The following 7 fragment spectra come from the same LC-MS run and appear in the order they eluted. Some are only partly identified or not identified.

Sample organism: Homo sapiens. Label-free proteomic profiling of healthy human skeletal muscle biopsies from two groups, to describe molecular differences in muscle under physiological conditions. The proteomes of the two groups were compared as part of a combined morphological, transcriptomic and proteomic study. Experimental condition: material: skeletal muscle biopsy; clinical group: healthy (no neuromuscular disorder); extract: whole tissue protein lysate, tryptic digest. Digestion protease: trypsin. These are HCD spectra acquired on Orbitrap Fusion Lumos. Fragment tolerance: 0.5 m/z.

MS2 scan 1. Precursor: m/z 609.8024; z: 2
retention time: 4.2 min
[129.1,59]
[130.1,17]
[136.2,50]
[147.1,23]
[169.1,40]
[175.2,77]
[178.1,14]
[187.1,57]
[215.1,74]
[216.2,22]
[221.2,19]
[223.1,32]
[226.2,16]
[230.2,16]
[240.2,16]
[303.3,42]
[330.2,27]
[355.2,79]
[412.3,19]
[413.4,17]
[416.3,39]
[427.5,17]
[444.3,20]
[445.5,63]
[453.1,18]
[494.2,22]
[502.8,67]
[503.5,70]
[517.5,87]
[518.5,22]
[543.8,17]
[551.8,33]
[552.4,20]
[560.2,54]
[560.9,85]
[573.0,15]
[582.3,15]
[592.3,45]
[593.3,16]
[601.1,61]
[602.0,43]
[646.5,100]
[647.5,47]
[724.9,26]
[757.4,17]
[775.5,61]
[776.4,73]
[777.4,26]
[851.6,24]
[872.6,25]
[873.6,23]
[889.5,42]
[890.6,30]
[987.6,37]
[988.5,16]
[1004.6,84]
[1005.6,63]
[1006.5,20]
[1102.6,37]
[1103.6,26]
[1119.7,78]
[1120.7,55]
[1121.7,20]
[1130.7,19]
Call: VDDNEETIK[Formyl]K
Assignment confidence: 0.90
Fragment matches:
y1-H2O	129.1
y1	147.1
a2	187.1
b2	215.1
y2	303.3
b3	330.2
y3 or a4	416.3
b4	444.3
y7 2+	445.5
y8 2+	502.8
y4	517.5
y4 13C	518.5
p-H2O 2+	601.1
y5	646.5
y5 13C	647.5
y6-H2O	757.4
y6	775.5
y7-NH3	872.6
y7	889.5
y7 13C	890.6
y8	1004.6
y8 13C	1005.6
y9	1119.7
y9 13C	1120.7

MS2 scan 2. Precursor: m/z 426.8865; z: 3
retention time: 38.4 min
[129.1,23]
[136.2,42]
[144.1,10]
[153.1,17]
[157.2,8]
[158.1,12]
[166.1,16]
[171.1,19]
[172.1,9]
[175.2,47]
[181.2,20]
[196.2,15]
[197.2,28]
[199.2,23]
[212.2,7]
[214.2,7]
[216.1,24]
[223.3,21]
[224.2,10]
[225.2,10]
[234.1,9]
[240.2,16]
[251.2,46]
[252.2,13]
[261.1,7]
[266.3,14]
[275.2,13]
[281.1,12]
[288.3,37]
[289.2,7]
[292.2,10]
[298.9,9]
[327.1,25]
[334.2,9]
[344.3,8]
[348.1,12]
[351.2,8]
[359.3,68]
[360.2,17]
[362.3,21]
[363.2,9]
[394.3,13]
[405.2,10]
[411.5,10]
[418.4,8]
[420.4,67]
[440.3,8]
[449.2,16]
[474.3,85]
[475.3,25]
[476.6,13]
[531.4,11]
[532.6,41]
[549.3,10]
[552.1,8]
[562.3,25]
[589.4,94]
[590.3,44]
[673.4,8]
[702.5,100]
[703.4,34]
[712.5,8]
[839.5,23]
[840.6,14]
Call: D[Dehydrated]TQIHLDDALR
Assignment confidence: 0.25
Close rivals: D[Dehydrated]TQLHLDDALR (0.25); D[Dehydrated]TQLHLDDAIR (0.25); DT[Dehydrated]QIHLDDALR (0.15)
Fragment matches, taking the likeliest candidate:
y1-H2O	157.2
a2	171.1
y1	175.2
b2-H2O	181.2
b2	199.2
y2	288.3
b3	327.1
y3	359.3
y3 13C	360.2
y7 2+	420.4
b4	440.3
y4	474.3
y4 13C	475.3
y5	589.4
y5 13C	590.3
b6-NH3	673.4
y6	702.5
y6 13C	703.4
y7	839.5
y7 13C	840.6

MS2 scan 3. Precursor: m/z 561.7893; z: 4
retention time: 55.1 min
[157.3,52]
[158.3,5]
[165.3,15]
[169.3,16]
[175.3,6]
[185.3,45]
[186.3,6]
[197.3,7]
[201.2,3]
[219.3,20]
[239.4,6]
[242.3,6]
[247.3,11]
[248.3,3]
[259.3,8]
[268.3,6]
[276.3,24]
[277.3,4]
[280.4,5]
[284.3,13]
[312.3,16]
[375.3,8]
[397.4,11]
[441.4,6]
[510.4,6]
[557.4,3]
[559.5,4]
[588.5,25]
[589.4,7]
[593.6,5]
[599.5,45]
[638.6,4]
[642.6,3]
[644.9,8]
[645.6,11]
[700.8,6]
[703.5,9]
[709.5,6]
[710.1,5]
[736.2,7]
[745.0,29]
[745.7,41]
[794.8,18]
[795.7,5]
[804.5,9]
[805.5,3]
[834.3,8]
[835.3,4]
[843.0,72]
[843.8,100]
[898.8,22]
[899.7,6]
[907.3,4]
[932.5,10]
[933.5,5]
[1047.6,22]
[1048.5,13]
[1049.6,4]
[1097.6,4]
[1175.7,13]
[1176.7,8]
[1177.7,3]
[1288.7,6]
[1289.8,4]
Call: ALVFQPVAELKDQ[Deamidated]TDFEHR
Assignment confidence: 0.45
Close rivals: ALVFQ[Deamidated]PVAELKDQTDFEHR (0.30); ALVFQPVAELKDQTDFEHR with an M+1 precursor (0.10)
Fragment matches, taking the likeliest candidate:
a2 or y1-H2O	157.3
y1	175.3
b2	185.3
b3	284.3
y2	312.3
y3	441.4
b5	559.5
y4	588.5
y4 13C	589.4
b6-H2O	638.6
y10 2+	645.6
y5	703.5
y11 2+	710.1
y12 2+	745.7
y6	804.5
y6 13C	805.5
y14 2+	843.8
y15-H2O 2+	898.8

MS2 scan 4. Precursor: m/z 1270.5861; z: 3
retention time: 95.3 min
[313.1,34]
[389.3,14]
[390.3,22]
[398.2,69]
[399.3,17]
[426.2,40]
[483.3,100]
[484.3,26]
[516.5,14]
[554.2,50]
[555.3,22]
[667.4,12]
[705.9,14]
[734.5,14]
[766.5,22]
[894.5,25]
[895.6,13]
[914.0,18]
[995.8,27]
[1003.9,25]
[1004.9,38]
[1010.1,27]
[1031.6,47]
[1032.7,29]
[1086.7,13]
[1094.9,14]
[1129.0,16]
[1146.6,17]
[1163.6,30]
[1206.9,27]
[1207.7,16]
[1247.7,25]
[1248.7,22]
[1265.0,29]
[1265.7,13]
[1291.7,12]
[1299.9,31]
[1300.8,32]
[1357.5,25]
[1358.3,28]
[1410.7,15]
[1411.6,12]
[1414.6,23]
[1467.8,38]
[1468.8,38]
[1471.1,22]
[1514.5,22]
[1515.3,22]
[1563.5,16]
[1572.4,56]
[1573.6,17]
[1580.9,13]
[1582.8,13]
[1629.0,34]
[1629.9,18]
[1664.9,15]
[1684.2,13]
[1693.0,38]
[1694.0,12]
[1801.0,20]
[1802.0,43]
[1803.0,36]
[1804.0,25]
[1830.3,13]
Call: unassigned

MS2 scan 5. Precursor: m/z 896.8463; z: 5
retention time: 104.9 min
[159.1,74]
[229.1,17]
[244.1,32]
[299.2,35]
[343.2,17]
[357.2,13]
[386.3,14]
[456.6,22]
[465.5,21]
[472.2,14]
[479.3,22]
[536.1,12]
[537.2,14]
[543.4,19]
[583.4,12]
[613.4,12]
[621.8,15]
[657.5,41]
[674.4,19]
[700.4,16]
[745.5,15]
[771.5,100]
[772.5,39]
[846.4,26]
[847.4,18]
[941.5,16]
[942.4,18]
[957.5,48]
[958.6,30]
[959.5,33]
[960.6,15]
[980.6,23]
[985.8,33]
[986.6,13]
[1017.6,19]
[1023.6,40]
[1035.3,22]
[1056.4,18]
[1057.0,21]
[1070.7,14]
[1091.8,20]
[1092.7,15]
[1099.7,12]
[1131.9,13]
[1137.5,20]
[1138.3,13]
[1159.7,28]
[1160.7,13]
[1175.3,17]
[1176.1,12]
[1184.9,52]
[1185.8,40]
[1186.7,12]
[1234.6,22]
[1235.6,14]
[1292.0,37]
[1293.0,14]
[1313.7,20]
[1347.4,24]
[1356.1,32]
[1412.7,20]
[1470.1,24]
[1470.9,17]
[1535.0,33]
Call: RAAPFNNWLDGAVEDLQDVWLVHSVEETQ[Deamidated]SLLTAHDQFK
Assignment confidence: 0.45
Close rivals: RAAPFNNWLDGAVEDLQDVWLVHSVEETQSLLTAHDQFK with an M+1 precursor (0.35); RAAPFNNWLDGAVEDLQ[Deamidated]DVWLVHSVEETQSLLTAHDQFK (0.05)
Fragment matches, taking the likeliest candidate:
Imm-W	159.1
b3	299.2
b7 2+	386.3
b8 2+	479.3
b9 2+	536.1
y4	537.2
b5	543.4
b11 2+	621.8
b12 2+ or b6	657.5
y5	674.4
y6	745.5
b7	771.5
b7 13C	772.5
y7	846.4
y7 13C	847.4
y8-H2O	941.5
y24 3+ or y8-NH3	942.4
b8	957.5
b8 13C	958.6
y8	959.5
y8 13C	960.6
y25 3+	980.6
y26 3+	1023.6
b19 2+ or y27 3+	1057.0
b9	1070.7
y10	1159.7
y10 13C	1160.7
y20 2+	1184.9
y21 2+	1234.6
y22 2+	1292.0
b12	1313.7
y23-H2O 2+	1347.4
y23 2+	1356.1
y25 2+	1470.1
y26 2+	1535.0

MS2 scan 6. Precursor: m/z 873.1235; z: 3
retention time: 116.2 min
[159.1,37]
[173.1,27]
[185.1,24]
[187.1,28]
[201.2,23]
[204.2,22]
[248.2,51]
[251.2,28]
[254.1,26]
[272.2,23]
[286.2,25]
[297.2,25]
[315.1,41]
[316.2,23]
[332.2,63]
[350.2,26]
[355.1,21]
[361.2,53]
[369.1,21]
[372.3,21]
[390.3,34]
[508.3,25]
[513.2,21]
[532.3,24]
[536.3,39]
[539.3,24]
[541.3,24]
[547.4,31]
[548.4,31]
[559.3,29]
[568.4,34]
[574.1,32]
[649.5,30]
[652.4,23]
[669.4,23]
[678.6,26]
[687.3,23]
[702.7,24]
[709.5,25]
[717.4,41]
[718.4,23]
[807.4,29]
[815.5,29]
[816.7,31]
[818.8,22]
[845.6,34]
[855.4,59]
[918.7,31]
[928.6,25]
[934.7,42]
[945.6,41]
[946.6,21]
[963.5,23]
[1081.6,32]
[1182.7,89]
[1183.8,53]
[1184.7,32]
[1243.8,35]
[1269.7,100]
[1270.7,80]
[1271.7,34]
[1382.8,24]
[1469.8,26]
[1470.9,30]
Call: YSVWIGGSILASLSTFQQMWITK with an M+1 precursor
Assignment confidence: 0.90
Fragment matches:
Imm-W	159.1
y2	248.2
b2	251.2
b3-H2O	332.2
b3	350.2
y3	361.2
a4	508.3
b4	536.3
y8 2+	541.3
y4	547.4
b11 2+	574.1
b5	649.5
y7	934.7
b9	963.5
y8	1081.6
y9	1182.7
y10	1269.7
y10 13C	1270.7
y11	1382.8
y12	1469.8

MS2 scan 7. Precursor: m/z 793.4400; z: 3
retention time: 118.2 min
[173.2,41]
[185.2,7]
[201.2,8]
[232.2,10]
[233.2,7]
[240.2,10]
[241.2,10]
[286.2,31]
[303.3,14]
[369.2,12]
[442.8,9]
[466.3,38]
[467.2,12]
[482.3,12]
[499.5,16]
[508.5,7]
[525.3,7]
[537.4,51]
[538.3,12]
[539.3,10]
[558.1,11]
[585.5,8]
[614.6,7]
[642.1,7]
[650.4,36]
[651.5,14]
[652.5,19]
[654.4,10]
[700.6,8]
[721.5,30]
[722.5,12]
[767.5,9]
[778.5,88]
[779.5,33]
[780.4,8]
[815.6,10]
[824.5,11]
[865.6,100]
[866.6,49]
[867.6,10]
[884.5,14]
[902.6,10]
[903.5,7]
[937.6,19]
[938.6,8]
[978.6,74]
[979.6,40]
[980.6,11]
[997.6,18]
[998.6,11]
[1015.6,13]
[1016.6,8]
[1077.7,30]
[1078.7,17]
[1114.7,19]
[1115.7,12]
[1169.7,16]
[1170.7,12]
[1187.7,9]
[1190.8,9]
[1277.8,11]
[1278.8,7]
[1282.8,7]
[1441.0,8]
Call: TALPAAELGLYSLVLSGALAYAGR with an M+1 precursor
Assignment confidence: 0.90
Fragment matches:
b2	173.2
y2	232.2
b3	286.2
y3	303.3
y4	466.3
y4 13C	467.2
b6	525.3
y5	537.4
y5 13C	538.3
b12-H2O 2+	585.5
b13-H2O 2+	642.1
y6	650.4
y6 13C	651.5
b7	654.4
b14 2+	700.6
y7	721.5
y7 13C	722.5
b8	767.5
y8	778.5
y8 13C	779.5
b9	824.5
y9	865.6
y9 13C	866.6
b10	937.6
b10 13C	938.6
y10	978.6
y10 13C	979.6
y11	1077.7
y11 13C	1078.7
b12-H2O	1169.7
b12-H2O 13C	1170.7
b12	1187.7
y12	1190.8
y13	1277.8
y13 13C	1278.8
b13-H2O	1282.8
y14	1441.0